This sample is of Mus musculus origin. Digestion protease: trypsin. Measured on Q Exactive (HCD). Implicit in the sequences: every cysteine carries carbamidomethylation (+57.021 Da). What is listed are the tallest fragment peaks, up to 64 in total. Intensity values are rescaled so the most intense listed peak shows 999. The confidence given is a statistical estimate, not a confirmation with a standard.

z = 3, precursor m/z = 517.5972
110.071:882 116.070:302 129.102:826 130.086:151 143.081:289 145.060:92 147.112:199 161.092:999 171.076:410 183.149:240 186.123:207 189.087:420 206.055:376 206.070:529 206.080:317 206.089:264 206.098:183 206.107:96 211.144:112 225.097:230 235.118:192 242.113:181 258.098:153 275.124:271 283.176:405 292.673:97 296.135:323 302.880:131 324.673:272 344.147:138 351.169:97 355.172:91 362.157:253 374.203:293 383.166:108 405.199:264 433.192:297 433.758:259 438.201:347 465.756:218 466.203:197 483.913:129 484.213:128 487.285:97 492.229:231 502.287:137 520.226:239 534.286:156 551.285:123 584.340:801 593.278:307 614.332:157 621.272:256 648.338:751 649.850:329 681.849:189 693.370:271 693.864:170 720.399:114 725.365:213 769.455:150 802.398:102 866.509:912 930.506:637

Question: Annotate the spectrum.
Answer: {"y1 +K": 147.112, "y3 +GM(+15.99)": 351.169, "y4 +S": 438.201, "y5 +L": 551.285, "y6 +P": 648.338, "y6++": 324.673, "y9 +PGK": 930.506, "y9++": 465.756, "y10++ +H": 534.286, "y13++ +ASH": 681.849, "y14++ +S": 725.365, "y14+++": 483.913, "b2 +TS": 189.087, "b5 +ASH": 484.213, "b6 +H": 621.272, "y1-H2O": 129.102, "y1-NH3": 130.086, "y4-CH4SO": 374.203, "y5-CH4SO": 487.285, "y6-CH4SO": 584.340, "y6-CH4SO++": 292.673, "y8-CH4SO": 769.455, "y9-CH4SO": 866.509, "y9-CH4SO++": 433.758, "y10-CH4SO++": 502.287, "y13-CH4SO++": 649.850, "y14-CH4SO++": 693.370, "b2-H2O": 171.076, "b3-H2O": 242.113, "b5-H2O": 466.203, "a2": 161.092, "a6": 593.278, "internal PGK": 283.176, "internal ASH": 296.135, "internal SHH-H2O": 344.147, "internal SHH": 362.157, "internal SASH": 383.166, "internal ASHH": 433.192, "immonium H": 110.071}

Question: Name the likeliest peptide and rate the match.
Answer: TSASHHPGKPLSGM(+15.99)K [very strong]